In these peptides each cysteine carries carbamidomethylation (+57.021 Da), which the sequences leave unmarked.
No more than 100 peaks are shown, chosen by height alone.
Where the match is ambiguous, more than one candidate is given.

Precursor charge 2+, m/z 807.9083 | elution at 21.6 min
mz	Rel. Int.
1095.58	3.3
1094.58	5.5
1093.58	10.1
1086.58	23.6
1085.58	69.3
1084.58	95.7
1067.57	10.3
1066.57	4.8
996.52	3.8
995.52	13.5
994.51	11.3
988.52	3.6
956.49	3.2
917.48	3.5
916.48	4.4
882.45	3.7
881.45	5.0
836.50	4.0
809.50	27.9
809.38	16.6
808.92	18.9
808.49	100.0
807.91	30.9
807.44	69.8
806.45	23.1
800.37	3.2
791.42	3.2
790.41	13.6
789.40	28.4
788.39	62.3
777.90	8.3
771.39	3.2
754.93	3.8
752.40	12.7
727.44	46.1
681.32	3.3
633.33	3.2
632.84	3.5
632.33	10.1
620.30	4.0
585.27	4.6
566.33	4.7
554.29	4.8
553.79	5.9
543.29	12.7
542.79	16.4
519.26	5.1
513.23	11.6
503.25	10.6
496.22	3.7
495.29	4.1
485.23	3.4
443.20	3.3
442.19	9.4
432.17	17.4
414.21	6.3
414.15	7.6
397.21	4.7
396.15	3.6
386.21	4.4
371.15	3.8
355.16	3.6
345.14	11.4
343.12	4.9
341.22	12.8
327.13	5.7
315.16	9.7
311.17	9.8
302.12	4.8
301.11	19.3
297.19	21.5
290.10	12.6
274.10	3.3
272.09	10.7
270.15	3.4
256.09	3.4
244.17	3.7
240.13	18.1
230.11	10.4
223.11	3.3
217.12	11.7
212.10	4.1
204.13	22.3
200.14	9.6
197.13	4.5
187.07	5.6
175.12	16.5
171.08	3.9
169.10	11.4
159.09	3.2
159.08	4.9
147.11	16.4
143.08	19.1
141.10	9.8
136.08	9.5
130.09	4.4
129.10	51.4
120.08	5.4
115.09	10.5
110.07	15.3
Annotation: 1084.58 y10, 1085.58 y10 13C, 788.39 y7, 129.10 y1-H2O, 807.91 precursor^2, 789.40 y7 13C, 1086.58 y10 13C2, 204.13 y2, 297.19 int(PAK), 143.08 b2, 432.17 b5, 147.11 y1, 542.79 y10^2, 790.41 y7 13C2, 995.52 b11, 543.29 y10^2 13C, 290.10 int(SDS), 513.23 b6-H2O, 169.10 int(PA), 345.14 b4, 272.09 int(SDS-H2O), 115.09 a2, 230.11 b3, 141.10 int(PA-CO), 315.16 y3-H2O, 200.14 int(AK), 414.15 b5-H2O, 327.13 b4-H2O, 187.07 int(EG), 519.26 y4, 159.08 int(AS), 1066.57 y10-H2O, 566.33 int(PAKPAT), 585.27 int(PATWE), 197.13 int(VP), 130.09 y1-NH3, 916.48 y8, 212.10 b3-H2O, 620.30 y5, 996.52 b11 13C, 917.48 y8 13C, 270.15 int(PAT), 256.09 int(ASD-H2O), 681.32 b8-H2O, 274.10 int(ASD), 159.09 imm W
Likeliest peptide: AASDSVPAKPATWEGK (confidence 0.99)
Formula: C71H111N19O24
Precursor error: -1.8 ppm
Cleavages seen: 11 of 15
Taxon: Homo sapiens
Neutral mass: 1613.802 Da
Stretches of unproven order: P7-A8, P10-A11, W13-E14

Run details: Derived from Homo sapiens. Conditions of this sample: run type: fraction series; strain: MHCC97H; material: cells; health: hepatocellular carcinoma; method: Q Exactive, data-dependent LC-MS/MS. The fragments were produced by HCD.